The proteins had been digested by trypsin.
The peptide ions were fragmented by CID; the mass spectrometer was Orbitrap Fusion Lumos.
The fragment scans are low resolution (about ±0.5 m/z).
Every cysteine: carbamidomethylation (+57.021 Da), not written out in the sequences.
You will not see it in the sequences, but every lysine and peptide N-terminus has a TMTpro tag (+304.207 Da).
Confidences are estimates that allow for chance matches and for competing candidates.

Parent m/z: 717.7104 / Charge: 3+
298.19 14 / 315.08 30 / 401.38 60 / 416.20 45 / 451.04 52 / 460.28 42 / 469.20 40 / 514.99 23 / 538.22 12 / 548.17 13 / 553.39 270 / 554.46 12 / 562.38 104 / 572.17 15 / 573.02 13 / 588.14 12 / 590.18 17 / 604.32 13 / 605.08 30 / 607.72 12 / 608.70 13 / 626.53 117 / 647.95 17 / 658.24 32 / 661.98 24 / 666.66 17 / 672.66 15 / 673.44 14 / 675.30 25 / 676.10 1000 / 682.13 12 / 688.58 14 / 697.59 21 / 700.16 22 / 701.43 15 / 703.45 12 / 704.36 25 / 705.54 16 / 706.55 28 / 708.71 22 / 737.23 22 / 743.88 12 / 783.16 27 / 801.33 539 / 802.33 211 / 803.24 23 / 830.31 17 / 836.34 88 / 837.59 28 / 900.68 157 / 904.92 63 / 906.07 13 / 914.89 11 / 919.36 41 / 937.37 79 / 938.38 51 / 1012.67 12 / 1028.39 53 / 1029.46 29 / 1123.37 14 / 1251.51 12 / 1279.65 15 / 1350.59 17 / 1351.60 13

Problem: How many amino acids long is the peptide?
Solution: Number of residues: 17.

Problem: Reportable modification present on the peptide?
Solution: No, none to report.

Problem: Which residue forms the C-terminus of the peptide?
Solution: Arginine, R.

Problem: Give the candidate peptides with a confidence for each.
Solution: STMLVTWQVPVNDGGSR
Confidence: firm, 99%

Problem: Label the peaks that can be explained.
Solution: y6+ at 605.08; y7+ at 704.36; y8+ at 801.33; y8++ at 401.38; y9+ at 900.68; y10+ at 1028.39; y10++ at 514.99; y12++ at 658.24; b4+ at 737.23; b5+ at 836.34; b6+ at 937.37; b7++ at 562.38; b8++ at 626.53; b9++ at 676.10; y8-H2O+ at 783.16; b6-H2O+ at 919.36; b7-H2O++ at 553.39; y8+ 13C at 802.33; b6+ 13C at 938.38; y10+ 13C at 1029.46

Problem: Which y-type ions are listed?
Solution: y6, y7, y8, y9, y10 and y12.